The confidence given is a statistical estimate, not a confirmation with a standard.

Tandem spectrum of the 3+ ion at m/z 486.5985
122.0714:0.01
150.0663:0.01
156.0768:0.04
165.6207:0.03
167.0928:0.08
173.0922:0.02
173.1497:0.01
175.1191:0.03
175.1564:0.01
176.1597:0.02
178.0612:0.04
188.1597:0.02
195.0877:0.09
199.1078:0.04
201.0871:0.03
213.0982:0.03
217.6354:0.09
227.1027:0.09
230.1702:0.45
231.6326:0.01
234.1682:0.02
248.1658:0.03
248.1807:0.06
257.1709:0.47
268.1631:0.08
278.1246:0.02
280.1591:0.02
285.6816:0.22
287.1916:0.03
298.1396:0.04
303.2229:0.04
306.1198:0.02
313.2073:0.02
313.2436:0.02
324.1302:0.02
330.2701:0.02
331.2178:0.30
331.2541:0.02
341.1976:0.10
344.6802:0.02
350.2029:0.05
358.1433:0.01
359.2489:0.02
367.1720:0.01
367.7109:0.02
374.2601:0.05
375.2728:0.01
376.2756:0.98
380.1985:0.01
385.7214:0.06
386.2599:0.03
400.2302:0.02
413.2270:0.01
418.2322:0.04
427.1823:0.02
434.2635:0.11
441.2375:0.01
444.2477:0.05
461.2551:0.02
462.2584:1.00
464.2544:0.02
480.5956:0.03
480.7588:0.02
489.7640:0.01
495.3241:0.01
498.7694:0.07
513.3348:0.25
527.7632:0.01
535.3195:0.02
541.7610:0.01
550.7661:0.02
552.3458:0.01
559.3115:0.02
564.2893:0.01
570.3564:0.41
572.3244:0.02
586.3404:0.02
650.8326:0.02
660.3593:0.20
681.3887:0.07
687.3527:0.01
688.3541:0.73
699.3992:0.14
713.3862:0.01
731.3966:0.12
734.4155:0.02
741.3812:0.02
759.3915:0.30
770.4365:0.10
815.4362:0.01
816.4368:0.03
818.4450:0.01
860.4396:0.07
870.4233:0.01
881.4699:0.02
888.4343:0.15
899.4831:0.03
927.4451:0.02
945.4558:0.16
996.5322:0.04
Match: [TMT6plex]-TMPEAEGHK[TMT6plex] (prob. 0.99)
Chemical formula: C57[13C]8H106N14[15N]2O19S
Calculated monoisotopic mass: 1456.7750 Da
Mass error: -0.9 ppm
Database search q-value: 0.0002
Precursor neutral mass: 1456.774 Da
What each peak is: 462.2584 is b2 | 376.2756 is y1 | 688.3541 is b4 | 257.1709 is y2++ | 230.1702 is whole tag | 570.3564 is y3 | 759.3915 is b5 | 331.2178 is b1 | 513.3348 is y2 | 285.6816 is y3++ | 660.3593 is a4 | 945.4558 is b7 | 888.4343 is b6 | 699.3992 is y4 | 731.3966 is a5 | 434.2635 is a2 | 770.4365 is y5 | 341.1976 is y4-H2O++ | 195.0877 is int(GH) | 227.1027 is int(PE) | 167.0928 is int(GH-CO) | 681.3887 is y4-H2O | 498.7694 is y7++ | 860.4396 is a6 | 385.7214 is y5++ | 444.2477 is b2-H2O | 350.2029 is y4++ | 303.2229 is a1 | 199.1078 is int(PE-CO) | 298.1396 is int(PEA) | 996.5322 is y7 | 201.0871 is int(EA) | 480.5956 is p-H2O+++ | 899.4831 is y6 | 173.0922 is int(EA-CO) | 324.1302 is int(EGH) | 927.4451 is b7-H2O | 359.2489 is y1-NH3 | 559.3115 is b3 | 741.3812 is b5-H2O | 881.4699 is y6-H2O | 427.1823 is int(PEAE) | 306.1198 is int(EGH-H2O) | 489.7640 is y7-H2O++ | 564.2893 is y8++ | 358.1433 is int(MPE) | 441.2375 is y6-H2O++ | 495.3241 is y2-H2O | 552.3458 is y3-H2O | 541.7610 is b8++ | 870.4233 is b6-H2O

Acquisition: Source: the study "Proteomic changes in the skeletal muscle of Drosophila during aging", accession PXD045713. Sample: Drosophila melanogaster. The peptides come from proteins digested with trypsin. These are HCD spectra acquired on Orbitrap Fusion.